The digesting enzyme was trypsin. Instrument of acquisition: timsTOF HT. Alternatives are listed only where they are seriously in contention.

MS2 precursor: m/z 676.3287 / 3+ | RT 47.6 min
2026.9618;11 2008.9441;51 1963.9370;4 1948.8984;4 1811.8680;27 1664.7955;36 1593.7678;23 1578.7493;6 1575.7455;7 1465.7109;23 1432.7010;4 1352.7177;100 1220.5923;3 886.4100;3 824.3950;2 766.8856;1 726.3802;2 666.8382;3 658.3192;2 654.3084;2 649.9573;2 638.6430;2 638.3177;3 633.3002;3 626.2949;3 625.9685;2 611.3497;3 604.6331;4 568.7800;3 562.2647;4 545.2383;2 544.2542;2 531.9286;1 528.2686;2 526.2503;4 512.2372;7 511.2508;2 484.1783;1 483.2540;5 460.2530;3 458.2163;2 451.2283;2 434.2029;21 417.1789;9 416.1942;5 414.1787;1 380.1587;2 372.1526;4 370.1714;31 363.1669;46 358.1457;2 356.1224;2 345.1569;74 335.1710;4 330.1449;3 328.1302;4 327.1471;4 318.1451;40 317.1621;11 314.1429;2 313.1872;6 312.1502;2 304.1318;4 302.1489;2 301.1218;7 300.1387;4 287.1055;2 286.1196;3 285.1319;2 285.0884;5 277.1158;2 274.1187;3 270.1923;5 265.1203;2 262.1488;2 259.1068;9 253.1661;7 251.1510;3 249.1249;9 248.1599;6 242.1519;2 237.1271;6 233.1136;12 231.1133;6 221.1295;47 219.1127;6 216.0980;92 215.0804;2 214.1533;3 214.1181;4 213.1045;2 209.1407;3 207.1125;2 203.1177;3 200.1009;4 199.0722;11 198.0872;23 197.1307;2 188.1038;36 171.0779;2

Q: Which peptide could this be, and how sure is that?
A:
1) NTFAQLSELHC(cam)DKLHVD (very strong, 99%)

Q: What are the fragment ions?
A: 233.1136 [y2], 370.1714 [y3], 483.2540 [y4], 611.3497 [y5], 726.3802 [y6], 886.4100 [y7], 512.2372 [y8++], 568.7800 [y9++], 633.3002 [y10++], 1465.7109 [y12], 1593.7678 [y13], 1664.7955 [y14], 1811.8680 [y15], 604.6331 [y15+++], 216.0980 [b2], 363.1669 [b3], 434.2029 [b4], 562.2647 [b5], 1575.7455 [y13-H2O], 824.3950 [y14-NH3++], 198.0872 [b2-H2O], 199.0722 [b2-NH3], 345.1569 [b3-H2O], 416.1942 [b4-H2O], 417.1789 [b4-NH3], 544.2542 [b5-H2O], 545.2383 [b5-NH3], 658.3192 [b6-NH3], 188.1038 [a2], 335.1710 [a3], 2026.9618 [p], 200.1009 [int. AQ], 214.1533 [int. QL-CO], 219.1127 [int. FA], 221.1295 [int. TF-CO], 231.1133 [int. TF-H2O], 242.1519 [int. QL], 249.1249 [int. TF], 251.1510 [int. LH], 313.1872 [int. AQL], 460.2530 [int. FAQL]